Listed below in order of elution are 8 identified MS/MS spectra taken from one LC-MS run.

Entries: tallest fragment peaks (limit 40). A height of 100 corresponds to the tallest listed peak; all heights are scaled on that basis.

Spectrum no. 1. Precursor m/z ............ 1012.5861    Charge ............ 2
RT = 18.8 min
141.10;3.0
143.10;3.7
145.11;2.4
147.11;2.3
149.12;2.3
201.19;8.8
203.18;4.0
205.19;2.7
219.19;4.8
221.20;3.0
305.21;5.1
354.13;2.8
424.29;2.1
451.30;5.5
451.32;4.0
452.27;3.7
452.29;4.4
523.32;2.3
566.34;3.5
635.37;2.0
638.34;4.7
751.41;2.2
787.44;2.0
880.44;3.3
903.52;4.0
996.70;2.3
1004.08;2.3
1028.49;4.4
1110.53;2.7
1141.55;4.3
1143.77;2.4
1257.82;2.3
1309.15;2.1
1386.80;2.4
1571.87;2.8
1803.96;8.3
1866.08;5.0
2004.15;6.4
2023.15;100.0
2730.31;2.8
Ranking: {"[iTRAQ8plex]-FADENFIK[iTRAQ8plex]K[iTRAQ8plex]": "good, 95%"}
Mass error: -14.5 ppm
Annotation:
141.10;3.0 <n/a>
143.10;3.7 <n/a>
145.11;2.4 <n/a>
147.11;2.3 <n/a>
149.12;2.3 <n/a>
201.19;8.8 <n/a>
203.18;4.0 <n/a>
205.19;2.7 <n/a>
219.19;4.8 <n/a>
221.20;3.0 <n/a>
305.21;5.1 <tag ion>
354.13;2.8 <n/a>
424.29;2.1 <a(1)>
451.30;5.5 <n/a>
451.32;4.0 <y(1)>
452.27;3.7 <b(1)>
452.29;4.4 <n/a>
523.32;2.3 <b(2)>
566.34;3.5 <n/a>
635.37;2.0 <n/a>
638.34;4.7 <b(3)>
751.41;2.2 <n/a>
787.44;2.0 <b(8)(2+)>
880.44;3.3 <n/a>
903.52;4.0 <n/a>
996.70;2.3 <y(3)>
1004.08;2.3 <precursor-NH3(2+)>
1028.49;4.4 <b(6)>
1110.53;2.7 <n/a>
1141.55;4.3 <b(7)>
1143.77;2.4 <y(4)>
1257.82;2.3 <y(5)>
1309.15;2.1 <n/a>
1386.80;2.4 <y(6)>
1571.87;2.8 <n/a>
1803.96;8.3 <n/a>
1866.08;5.0 <n/a>
2004.15;6.4 <n/a>
2023.15;100.0 <n/a>
2730.31;2.8 <n/a>

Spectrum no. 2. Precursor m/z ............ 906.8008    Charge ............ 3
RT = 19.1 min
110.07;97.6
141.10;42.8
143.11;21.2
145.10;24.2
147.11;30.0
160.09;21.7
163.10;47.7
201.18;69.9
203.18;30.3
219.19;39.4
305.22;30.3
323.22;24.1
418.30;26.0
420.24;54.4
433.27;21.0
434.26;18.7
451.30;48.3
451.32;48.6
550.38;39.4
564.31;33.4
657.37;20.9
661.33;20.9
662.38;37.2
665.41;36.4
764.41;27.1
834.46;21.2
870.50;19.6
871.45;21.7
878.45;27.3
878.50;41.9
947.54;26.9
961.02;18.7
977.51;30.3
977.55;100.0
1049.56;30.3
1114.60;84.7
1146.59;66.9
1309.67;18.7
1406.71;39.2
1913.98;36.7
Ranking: {"[iTRAQ8plex]-QMVTNVHVVPYPPEEQDK[iTRAQ8plex]": "firm, 99%"}
Mass error: -18.5 ppm
Annotation:
110.07;97.6 <imm H>
141.10;42.8 <n/a>
143.11;21.2 <n/a>
145.10;24.2 <n/a>
147.11;30.0 <n/a>
160.09;21.7 <n/a>
163.10;47.7 <n/a>
201.18;69.9 <n/a>
203.18;30.3 <n/a>
219.19;39.4 <n/a>
305.22;30.3 <tag ion>
323.22;24.1 <n/a>
418.30;26.0 <n/a>
420.24;54.4 <n/a>
433.27;21.0 <b(1)>
434.26;18.7 <n/a>
451.30;48.3 <n/a>
451.32;48.6 <y(1)>
550.38;39.4 <n/a>
564.31;33.4 <b(2)>
657.37;20.9 <n/a>
661.33;20.9 <n/a>
662.38;37.2 <n/a>
665.41;36.4 <n/a>
764.41;27.1 <b(4)>
834.46;21.2 <n/a>
870.50;19.6 <n/a>
871.45;21.7 <y(12)(2+)>
878.45;27.3 <b(5)>
878.50;41.9 <n/a>
947.54;26.9 <n/a>
961.02;18.7 <n/a>
977.51;30.3 <n/a>
977.55;100.0 <b(6)>
1049.56;30.3 <y(6)>
1114.60;84.7 <b(7)>
1146.59;66.9 <y(7)>
1309.67;18.7 <y(8)>
1406.71;39.2 <y(9)>
1913.98;36.7 <n/a>

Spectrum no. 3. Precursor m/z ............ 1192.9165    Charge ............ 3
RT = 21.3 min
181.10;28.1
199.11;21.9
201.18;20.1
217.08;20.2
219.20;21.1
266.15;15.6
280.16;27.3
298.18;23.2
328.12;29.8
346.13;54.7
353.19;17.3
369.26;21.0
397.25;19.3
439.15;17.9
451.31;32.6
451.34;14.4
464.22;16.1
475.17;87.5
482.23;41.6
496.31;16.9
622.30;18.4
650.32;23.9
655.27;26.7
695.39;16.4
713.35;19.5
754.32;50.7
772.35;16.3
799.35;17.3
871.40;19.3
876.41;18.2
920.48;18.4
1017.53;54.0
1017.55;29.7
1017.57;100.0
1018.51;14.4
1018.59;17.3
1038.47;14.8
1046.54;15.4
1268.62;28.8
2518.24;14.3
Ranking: {"[Acetyl]-SSEEPTVVVAPPASEPAPEPTTNTEPPQEDK[iTRAQ8plex]": "good, 90%"}
Mass error: -0.9 ppm
Annotation:
181.10;28.1 <int. PT-H2O>
199.11;21.9 <int. PT>
201.18;20.1 <n/a>
217.08;20.2 <b(2)>
219.20;21.1 <n/a>
266.15;15.6 <int. APP>
280.16;27.3 <int. PTV-H2O>
298.18;23.2 <int. PTV>
328.12;29.8 <b(3)-H2O>
346.13;54.7 <b(3)>
353.19;17.3 <int. PPAS>
369.26;21.0 <int. VVVA>
397.25;19.3 <int. PTVV>
439.15;17.9 <n/a>
451.31;32.6 <y(1)>
451.34;14.4 <n/a>
464.22;16.1 <n/a>
475.17;87.5 <b(4)>
482.23;41.6 <int. PPASE>
496.31;16.9 <int. PTVVV>
622.30;18.4 <n/a>
650.32;23.9 <n/a>
655.27;26.7 <b(6)-H2O>
695.39;16.4 <y(3)>
713.35;19.5 <n/a>
754.32;50.7 <b(7)-H2O>
772.35;16.3 <b(7)>
799.35;17.3 <n/a>
871.40;19.3 <b(8)>
876.41;18.2 <n/a>
920.48;18.4 <y(5)>
1017.53;54.0 <n/a>
1017.55;29.7 <y(6)>
1017.57;100.0 <n/a>
1018.51;14.4 <n/a>
1018.59;17.3 <n/a>
1038.47;14.8 <n/a>
1046.54;15.4 <n/a>
1268.62;28.8 <y(21)(2+)>
2518.24;14.3 <y(21)-H2O>

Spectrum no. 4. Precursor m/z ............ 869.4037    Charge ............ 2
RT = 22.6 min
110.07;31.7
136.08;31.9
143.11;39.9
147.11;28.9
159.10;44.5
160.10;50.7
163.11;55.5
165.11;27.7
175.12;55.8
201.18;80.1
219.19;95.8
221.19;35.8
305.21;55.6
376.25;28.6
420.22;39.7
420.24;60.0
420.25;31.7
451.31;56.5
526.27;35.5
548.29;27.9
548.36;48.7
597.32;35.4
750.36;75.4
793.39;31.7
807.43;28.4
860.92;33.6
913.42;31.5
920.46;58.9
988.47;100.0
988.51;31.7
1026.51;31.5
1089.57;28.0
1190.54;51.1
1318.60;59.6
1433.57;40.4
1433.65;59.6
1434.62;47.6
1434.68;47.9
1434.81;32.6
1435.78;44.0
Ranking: {"[iTRAQ8plex]-DQSDYLWYSTR": "firm, 99%"}
Mass error: -22.1 ppm
Annotation:
110.07;31.7 <n/a>
136.08;31.9 <imm Y>
143.11;39.9 <n/a>
147.11;28.9 <n/a>
159.10;44.5 <n/a>
160.10;50.7 <n/a>
163.11;55.5 <n/a>
165.11;27.7 <n/a>
175.12;55.8 <y(1)>
201.18;80.1 <n/a>
219.19;95.8 <n/a>
221.19;35.8 <n/a>
305.21;55.6 <tag ion>
376.25;28.6 <n/a>
420.22;39.7 <n/a>
420.24;60.0 <b(1)>
420.25;31.7 <n/a>
451.31;56.5 <n/a>
526.27;35.5 <y(4)>
548.29;27.9 <b(2)>
548.36;48.7 <n/a>
597.32;35.4 <n/a>
750.36;75.4 <b(4)>
793.39;31.7 <n/a>
807.43;28.4 <y(6)-H2O>
860.92;33.6 <precursor-NH3(2+)>
913.42;31.5 <b(5)>
920.46;58.9 <n/a>
988.47;100.0 <y(7)>
988.51;31.7 <n/a>
1026.51;31.5 <b(6)>
1089.57;28.0 <n/a>
1190.54;51.1 <y(9)>
1318.60;59.6 <y(10)>
1433.57;40.4 <n/a>
1433.65;59.6 <n/a>
1434.62;47.6 <n/a>
1434.68;47.9 <n/a>
1434.81;32.6 <n/a>
1435.78;44.0 <n/a>

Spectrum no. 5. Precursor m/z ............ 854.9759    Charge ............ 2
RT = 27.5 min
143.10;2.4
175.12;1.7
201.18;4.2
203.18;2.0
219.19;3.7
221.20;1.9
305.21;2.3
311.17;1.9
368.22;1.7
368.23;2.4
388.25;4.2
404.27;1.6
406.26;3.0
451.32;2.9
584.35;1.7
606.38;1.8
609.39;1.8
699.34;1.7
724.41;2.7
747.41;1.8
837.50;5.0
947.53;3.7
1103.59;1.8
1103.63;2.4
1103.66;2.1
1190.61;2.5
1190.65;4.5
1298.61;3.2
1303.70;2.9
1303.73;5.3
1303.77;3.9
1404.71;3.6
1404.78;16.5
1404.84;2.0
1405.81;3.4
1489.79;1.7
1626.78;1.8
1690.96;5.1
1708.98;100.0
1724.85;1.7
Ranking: {"[iTRAQ8plex]-TLSGVSLYAGAPLR": "good, 90%"}
Mass error: -26.5 ppm
Annotation:
143.10;2.4 <n/a>
175.12;1.7 <y(1)>
201.18;4.2 <n/a>
203.18;2.0 <n/a>
219.19;3.7 <n/a>
221.20;1.9 <n/a>
305.21;2.3 <tag ion>
311.17;1.9 <n/a>
368.22;1.7 <n/a>
368.23;2.4 <y(3)-NH3>
388.25;4.2 <n/a>
404.27;1.6 <n/a>
406.26;3.0 <n/a>
451.32;2.9 <n/a>
584.35;1.7 <y(6)>
606.38;1.8 <b(3)>
609.39;1.8 <n/a>
699.34;1.7 <n/a>
724.41;2.7 <n/a>
747.41;1.8 <y(7)>
837.50;5.0 <n/a>
947.53;3.7 <y(9)>
1103.59;1.8 <n/a>
1103.63;2.4 <y(11)>
1103.66;2.1 <n/a>
1190.61;2.5 <n/a>
1190.65;4.5 <y(12)>
1298.61;3.2 <n/a>
1303.70;2.9 <n/a>
1303.73;5.3 <y(13)>
1303.77;3.9 <n/a>
1404.71;3.6 <n/a>
1404.78;16.5 <n/a>
1404.84;2.0 <n/a>
1405.81;3.4 <n/a>
1489.79;1.7 <n/a>
1626.78;1.8 <n/a>
1690.96;5.1 <n/a>
1708.98;100.0 <precursor>
1724.85;1.7 <n/a>

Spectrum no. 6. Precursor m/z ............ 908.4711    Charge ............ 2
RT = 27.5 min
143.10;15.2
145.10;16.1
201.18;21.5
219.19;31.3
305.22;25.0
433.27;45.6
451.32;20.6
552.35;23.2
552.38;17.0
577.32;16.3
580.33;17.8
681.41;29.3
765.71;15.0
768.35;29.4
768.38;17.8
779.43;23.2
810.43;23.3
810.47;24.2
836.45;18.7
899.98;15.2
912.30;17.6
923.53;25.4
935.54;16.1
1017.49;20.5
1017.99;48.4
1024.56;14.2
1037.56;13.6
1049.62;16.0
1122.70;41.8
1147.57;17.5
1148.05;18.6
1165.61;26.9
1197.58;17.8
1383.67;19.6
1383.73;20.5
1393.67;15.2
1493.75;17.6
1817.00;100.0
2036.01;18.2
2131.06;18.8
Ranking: {"[iTRAQ8plex]-QFAQGVIPTTYMR": "firm, 99%"}
Mass error: -20.9 ppm
Annotation:
143.10;15.2 <n/a>
145.10;16.1 <n/a>
201.18;21.5 <n/a>
219.19;31.3 <n/a>
305.22;25.0 <tag ion>
433.27;45.6 <b(1)>
451.32;20.6 <n/a>
552.35;23.2 <a(2)>
552.38;17.0 <n/a>
577.32;16.3 <n/a>
580.33;17.8 <b(2)>
681.41;29.3 <n/a>
765.71;15.0 <n/a>
768.35;29.4 <n/a>
768.38;17.8 <y(6)>
779.43;23.2 <b(4)>
810.43;23.3 <n/a>
810.47;24.2 <n/a>
836.45;18.7 <b(5)>
899.98;15.2 <precursor-NH3(2+)>
912.30;17.6 <n/a>
923.53;25.4 <n/a>
935.54;16.1 <b(6)>
1017.49;20.5 <n/a>
1017.99;48.4 <n/a>
1024.56;14.2 <n/a>
1037.56;13.6 <y(9)>
1049.62;16.0 <n/a>
1122.70;41.8 <n/a>
1147.57;17.5 <y(10)-H2O>
1148.05;18.6 <n/a>
1165.61;26.9 <y(10)>
1197.58;17.8 <n/a>
1383.67;19.6 <n/a>
1383.73;20.5 <y(12)>
1393.67;15.2 <n/a>
1493.75;17.6 <b(11)-NH3>
1817.00;100.0 <n/a>
2036.01;18.2 <n/a>
2131.06;18.8 <n/a>

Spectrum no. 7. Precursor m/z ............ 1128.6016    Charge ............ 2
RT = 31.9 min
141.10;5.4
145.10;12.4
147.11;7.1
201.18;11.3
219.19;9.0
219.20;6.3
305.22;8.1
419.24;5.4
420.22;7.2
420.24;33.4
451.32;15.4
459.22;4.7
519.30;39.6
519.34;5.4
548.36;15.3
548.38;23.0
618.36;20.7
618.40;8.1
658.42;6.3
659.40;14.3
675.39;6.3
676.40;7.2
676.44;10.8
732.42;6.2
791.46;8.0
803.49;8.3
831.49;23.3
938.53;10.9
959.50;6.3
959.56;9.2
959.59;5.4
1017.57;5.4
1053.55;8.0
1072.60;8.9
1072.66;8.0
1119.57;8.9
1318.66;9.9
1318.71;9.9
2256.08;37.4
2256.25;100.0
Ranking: {"[iTRAQ8plex]-DVVGGVQIMDFDQPK[iTRAQ8plex]": "firm, 99%"}
Mass error: -8.6 ppm
Annotation:
141.10;5.4 <n/a>
145.10;12.4 <n/a>
147.11;7.1 <n/a>
201.18;11.3 <n/a>
219.19;9.0 <n/a>
219.20;6.3 <n/a>
305.22;8.1 <n/a>
419.24;5.4 <n/a>
420.22;7.2 <n/a>
420.24;33.4 <b(1)>
451.32;15.4 <y(1)>
459.22;4.7 <n/a>
519.30;39.6 <b(2)>
519.34;5.4 <n/a>
548.36;15.3 <n/a>
548.38;23.0 <y(2)>
618.36;20.7 <b(3)>
618.40;8.1 <n/a>
658.42;6.3 <y(3)-H2O>
659.40;14.3 <y(3)-NH3>
675.39;6.3 <b(4)>
676.40;7.2 <n/a>
676.44;10.8 <y(3)>
732.42;6.2 <b(5)>
791.46;8.0 <y(4)>
803.49;8.3 <a(6)>
831.49;23.3 <b(6)>
938.53;10.9 <y(5)>
959.50;6.3 <n/a>
959.56;9.2 <b(7)>
959.59;5.4 <n/a>
1017.57;5.4 <n/a>
1053.55;8.0 <y(6)>
1072.60;8.9 <b(8)>
1072.66;8.0 <n/a>
1119.57;8.9 <precursor-H2O(2+)>
1318.66;9.9 <n/a>
1318.71;9.9 <b(10)>
2256.08;37.4 <n/a>
2256.25;100.0 <n/a>

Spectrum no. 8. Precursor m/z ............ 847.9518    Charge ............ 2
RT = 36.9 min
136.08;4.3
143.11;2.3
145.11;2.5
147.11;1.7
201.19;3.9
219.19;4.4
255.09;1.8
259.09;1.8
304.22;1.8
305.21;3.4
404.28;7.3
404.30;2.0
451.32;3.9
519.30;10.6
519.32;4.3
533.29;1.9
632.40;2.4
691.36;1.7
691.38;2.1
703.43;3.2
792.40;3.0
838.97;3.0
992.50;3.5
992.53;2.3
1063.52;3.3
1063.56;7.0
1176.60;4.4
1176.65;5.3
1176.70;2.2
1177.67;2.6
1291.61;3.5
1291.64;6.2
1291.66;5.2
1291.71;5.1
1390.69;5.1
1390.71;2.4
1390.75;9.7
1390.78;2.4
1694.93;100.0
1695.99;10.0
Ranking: {"[iTRAQ8plex]-VDLASLTGTGPFGR": "firm, 99%"}
Mass error: -24.5 ppm
Annotation:
136.08;4.3 <n/a>
143.11;2.3 <n/a>
145.11;2.5 <n/a>
147.11;1.7 <n/a>
201.19;3.9 <n/a>
219.19;4.4 <n/a>
255.09;1.8 <n/a>
259.09;1.8 <n/a>
304.22;1.8 <n/a>
305.21;3.4 <tag ion>
404.28;7.3 <b(1)>
404.30;2.0 <n/a>
451.32;3.9 <n/a>
519.30;10.6 <b(2)>
519.32;4.3 <n/a>
533.29;1.9 <y(5)>
632.40;2.4 <b(3)>
691.36;1.7 <y(7)>
691.38;2.1 <n/a>
703.43;3.2 <b(4)>
792.40;3.0 <y(8)>
838.97;3.0 <precursor-H2O(2+)>
992.50;3.5 <y(10)>
992.53;2.3 <n/a>
1063.52;3.3 <n/a>
1063.56;7.0 <y(11)>
1176.60;4.4 <n/a>
1176.65;5.3 <y(12)>
1176.70;2.2 <n/a>
1177.67;2.6 <y(12) iso1>
1291.61;3.5 <n/a>
1291.64;6.2 <n/a>
1291.66;5.2 <y(13)>
1291.71;5.1 <n/a>
1390.69;5.1 <n/a>
1390.71;2.4 <n/a>
1390.75;9.7 <n/a>
1390.78;2.4 <n/a>
1694.93;100.0 <precursor>
1695.99;10.0 <n/a>

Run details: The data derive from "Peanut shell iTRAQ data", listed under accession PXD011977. Origin (species): Arachis hypogaea. Sample conditions: run type: fraction series; material: shell; extract: high-pH reversed-phase peptide fraction; itraq channels: mixed treatment conditions. Digestion of the proteins employed trypsin. Analysis was carried out on TripleTOF 5600.